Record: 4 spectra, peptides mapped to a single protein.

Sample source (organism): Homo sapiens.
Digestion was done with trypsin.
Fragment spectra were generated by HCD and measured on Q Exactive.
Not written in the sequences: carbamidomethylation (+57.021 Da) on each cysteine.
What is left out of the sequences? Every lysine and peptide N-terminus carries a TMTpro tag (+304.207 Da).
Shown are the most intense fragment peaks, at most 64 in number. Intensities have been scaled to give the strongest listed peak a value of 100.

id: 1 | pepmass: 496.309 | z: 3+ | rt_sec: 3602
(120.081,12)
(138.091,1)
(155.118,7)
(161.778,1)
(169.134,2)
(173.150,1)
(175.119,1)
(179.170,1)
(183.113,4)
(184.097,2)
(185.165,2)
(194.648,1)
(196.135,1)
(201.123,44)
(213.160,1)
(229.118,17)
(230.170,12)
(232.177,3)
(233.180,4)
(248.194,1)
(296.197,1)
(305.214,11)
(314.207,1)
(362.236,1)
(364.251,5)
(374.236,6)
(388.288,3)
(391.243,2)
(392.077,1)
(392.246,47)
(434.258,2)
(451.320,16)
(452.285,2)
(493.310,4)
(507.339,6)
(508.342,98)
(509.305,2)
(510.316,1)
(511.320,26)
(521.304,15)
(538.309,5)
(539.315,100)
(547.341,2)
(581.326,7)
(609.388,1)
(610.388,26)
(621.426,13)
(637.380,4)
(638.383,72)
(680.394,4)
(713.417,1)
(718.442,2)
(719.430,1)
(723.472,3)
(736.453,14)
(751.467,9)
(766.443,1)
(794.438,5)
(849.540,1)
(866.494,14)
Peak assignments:
- 451.320: y1 +K
- 508.342: y2 +G
- 621.426: y3 +L
- 736.453: y4 +N[Deamidated]
- 849.540: y5 +L
- 392.246: b1 +S
- 539.315: b2 +F
- 638.383: b3 +V
- 751.467: b4 +L
- 866.494: b5 +N[Deamidated]
- 718.442: y4-H2O
- 719.430: y4-NH3
- 521.304: b2-H2O
- 364.251: a1
- 511.320: a2
- 610.388: a3
- 723.472: a4
- 185.165: internal-VL-CO
- 201.123: internal-LN[Deamidated]-CO
- 213.160: internal-VL
- 229.118: internal-LN[Deamidated]
- 120.081: imm(F)
- 305.214: whole tag
Leading candidate: SFVLN[Deamidated]LGK (prob. 99%)

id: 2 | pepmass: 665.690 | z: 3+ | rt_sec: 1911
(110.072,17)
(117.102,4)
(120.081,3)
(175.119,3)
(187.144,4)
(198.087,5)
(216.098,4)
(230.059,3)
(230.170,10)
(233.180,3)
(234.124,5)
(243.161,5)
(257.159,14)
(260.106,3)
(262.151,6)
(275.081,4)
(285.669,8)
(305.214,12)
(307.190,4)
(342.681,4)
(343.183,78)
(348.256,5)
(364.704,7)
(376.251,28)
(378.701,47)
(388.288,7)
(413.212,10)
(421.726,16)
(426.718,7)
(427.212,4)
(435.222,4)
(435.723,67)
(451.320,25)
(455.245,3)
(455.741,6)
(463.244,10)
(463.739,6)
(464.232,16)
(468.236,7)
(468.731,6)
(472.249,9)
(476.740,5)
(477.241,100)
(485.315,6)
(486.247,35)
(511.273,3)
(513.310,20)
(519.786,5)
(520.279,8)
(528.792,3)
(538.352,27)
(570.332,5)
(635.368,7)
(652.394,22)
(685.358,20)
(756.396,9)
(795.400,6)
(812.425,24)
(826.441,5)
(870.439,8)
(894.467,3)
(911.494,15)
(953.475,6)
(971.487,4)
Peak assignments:
- 451.320: y1 +K
- 538.352: y2 +S
- 652.394: y3 +N
- 812.425: y4 +C
- 911.494: y5 +V
- 376.251: b1 +A
- 513.310: b2 +H
- 257.159: b2^2
- 570.332: b3 +G
- 285.669: b3^2
- 685.358: b4 +D
- 343.183: b4^2
- 756.396: b5 +A
- 378.701: b5^2
- 870.439: b6 +N
- 435.723: b6^2
- 971.487: b7 +T
- 486.247: b7^2
- 635.368: y3-NH3
- 795.400: y4-NH3
- 894.467: y5-NH3
- 426.718: b6-H2O^2
- 427.212: b6-NH3^2
- 953.475: b7-H2O
- 477.241: b7-H2O^2
- 348.256: a1
- 485.315: a2
- 198.087: internal-NT-H2O
- 216.098: internal-NT
- 260.106: internal-VC
- 275.081: internal-CN
- 110.072: imm(H)
- 305.214: whole tag
Leading candidate: AHGDANTIVCNSK (prob. 99%)

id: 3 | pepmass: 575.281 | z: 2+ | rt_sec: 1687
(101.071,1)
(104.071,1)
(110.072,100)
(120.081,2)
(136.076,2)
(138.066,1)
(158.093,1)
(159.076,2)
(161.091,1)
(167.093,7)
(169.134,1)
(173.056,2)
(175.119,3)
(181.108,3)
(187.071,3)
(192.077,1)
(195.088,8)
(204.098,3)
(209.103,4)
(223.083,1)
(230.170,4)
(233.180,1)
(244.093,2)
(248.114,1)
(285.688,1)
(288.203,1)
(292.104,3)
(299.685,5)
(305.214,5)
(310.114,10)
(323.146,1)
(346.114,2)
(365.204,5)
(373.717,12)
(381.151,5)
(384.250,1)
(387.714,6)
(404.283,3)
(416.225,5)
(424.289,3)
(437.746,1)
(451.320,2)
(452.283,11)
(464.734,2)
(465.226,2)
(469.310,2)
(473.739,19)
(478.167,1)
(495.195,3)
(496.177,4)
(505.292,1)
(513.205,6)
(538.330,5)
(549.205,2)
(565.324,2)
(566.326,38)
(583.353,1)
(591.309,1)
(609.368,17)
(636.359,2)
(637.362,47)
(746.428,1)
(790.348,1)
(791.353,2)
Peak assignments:
- 204.098: y2 +AN
- 513.205: y5 +HGD
- 452.283: b1 +F
- 566.326: b2 +N
- 637.362: b3 +A
- 387.714: b4^2 +H
- 416.225: b5^2 +G
- 473.739: b6^2 +D
- 187.071: y2-NH3
- 495.195: y5-H2O
- 496.177: y5-NH3
- 464.734: b6-H2O^2
- 465.226: b6-NH3^2
- 424.289: a1
- 538.330: a2
- 609.368: a3
- 167.093: internal-HG-CO
- 173.056: internal-GD
- 181.108: internal-AH-CO
- 195.088: internal-HG
- 209.103: internal-AH
- 244.093: internal-GDA
- 310.114: internal-HGD
- 323.146: internal-NAH
- 381.151: internal-AHGD
- 110.072: imm(H)
- 120.081: imm(F)
- 305.214: whole tag
Leading candidate: FNAHGDAN (prob. 90%)

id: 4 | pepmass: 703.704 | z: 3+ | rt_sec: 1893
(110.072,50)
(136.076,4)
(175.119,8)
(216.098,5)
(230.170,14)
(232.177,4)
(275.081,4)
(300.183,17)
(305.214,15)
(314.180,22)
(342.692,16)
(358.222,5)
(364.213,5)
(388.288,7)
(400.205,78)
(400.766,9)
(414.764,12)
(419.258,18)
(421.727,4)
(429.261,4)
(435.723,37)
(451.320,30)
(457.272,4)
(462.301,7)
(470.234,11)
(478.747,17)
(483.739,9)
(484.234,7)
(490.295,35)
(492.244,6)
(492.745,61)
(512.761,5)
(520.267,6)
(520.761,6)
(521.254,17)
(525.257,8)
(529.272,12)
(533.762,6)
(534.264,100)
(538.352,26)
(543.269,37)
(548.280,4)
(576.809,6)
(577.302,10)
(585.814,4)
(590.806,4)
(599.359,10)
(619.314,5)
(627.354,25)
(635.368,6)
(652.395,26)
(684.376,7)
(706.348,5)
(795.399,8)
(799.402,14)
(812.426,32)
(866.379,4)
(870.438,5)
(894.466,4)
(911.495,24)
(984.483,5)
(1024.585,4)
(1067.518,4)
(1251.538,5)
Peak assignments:
- 451.320: y1 +K
- 538.352: y2 +S
- 652.395: y3 +N
- 812.426: y4 +C
- 911.495: y5 +V
- 1024.585: y6 +I
- 419.258: b1 +N
- 490.295: b2 +A
- 627.354: b3 +H
- 314.180: b3^2
- 684.376: b4 +G
- 342.692: b4^2
- 799.402: b5 +D
- 400.205: b5^2
- 870.438: b6 +A
- 435.723: b6^2
- 984.483: b7 +N
- 492.745: b7^2
- 543.269: b8^2 +T
- 635.368: y3-NH3
- 795.399: y4-NH3
- 894.466: y5-NH3
- 483.739: b7-H2O^2
- 484.234: b7-NH3^2
- 1067.518: b8-H2O
- 534.264: b8-H2O^2
- 590.806: b9-H2O^2
- 462.301: a2
- 599.359: a3
- 216.098: internal-NT
- 275.081: internal-CN
- 110.072: imm(H)
- 305.214: whole tag
Leading candidate: NAHGDANTIVCNSK (prob. 99%)

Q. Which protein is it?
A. Galectin-1 (LGALS1, P09382).

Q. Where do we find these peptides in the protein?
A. SFVLNLGK (30-37), FNAHGDAN (50-57), NAHGDANTIVCNSK (51-64), AHGDANTIVCNSK (52-64).

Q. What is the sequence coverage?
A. 23 of 135 residues, which is 17%.